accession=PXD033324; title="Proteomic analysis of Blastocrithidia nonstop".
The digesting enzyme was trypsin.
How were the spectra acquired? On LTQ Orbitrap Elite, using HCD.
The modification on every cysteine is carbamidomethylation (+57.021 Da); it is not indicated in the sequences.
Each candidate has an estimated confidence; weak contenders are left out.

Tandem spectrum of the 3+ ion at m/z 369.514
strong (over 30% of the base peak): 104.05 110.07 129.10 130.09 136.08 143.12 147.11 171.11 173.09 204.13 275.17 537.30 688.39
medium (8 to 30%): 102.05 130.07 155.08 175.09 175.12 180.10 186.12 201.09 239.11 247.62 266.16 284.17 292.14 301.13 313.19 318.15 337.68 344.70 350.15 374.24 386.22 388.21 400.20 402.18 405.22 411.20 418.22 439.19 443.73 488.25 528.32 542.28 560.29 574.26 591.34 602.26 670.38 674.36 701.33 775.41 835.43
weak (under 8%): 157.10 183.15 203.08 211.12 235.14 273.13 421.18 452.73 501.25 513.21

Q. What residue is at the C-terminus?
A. Residue: lysine (K).

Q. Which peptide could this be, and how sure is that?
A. MAETHYVAGK
Match confidence: near certain

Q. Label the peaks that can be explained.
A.
mz,ion
147.11,y(1) +K
204.13,y(2) +G
275.17,y(3) +A
374.24,y(4) +V
537.30,y(5) +Y
674.36,y(6) +H
337.68,y(6)++
775.41,y(7) +T
388.21,y(7)++
452.73,y(8)++ +E
488.25,y(9)++ +A
203.08,b(2) +MA
129.10,y(1)-H2O
130.09,y(1)-NH3
186.12,y(2)-H2O
443.73,y(8)-H2O++
175.09,a(2)
143.12,internal VA-CO
171.11,internal VA
173.09,internal AE-CO
201.09,internal AE
211.12,internal TH-CO
239.11,internal TH
273.13,internal HY-CO
301.13,internal HY
400.20,internal HYV
402.18,internal THY
439.19,internal AETH
501.25,internal THYV
102.05,imm(E)
104.05,imm(M)
110.07,imm(H)
136.08,imm(Y)

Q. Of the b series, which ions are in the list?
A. b2.

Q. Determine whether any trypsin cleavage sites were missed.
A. No.

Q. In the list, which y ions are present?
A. y1, y2, y3, y4, y5, y6, y7, y8 and y9.

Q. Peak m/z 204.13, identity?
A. At m/z 204.13 the ion is y(2), which denotes the last 2 residues (GK), charge 1+.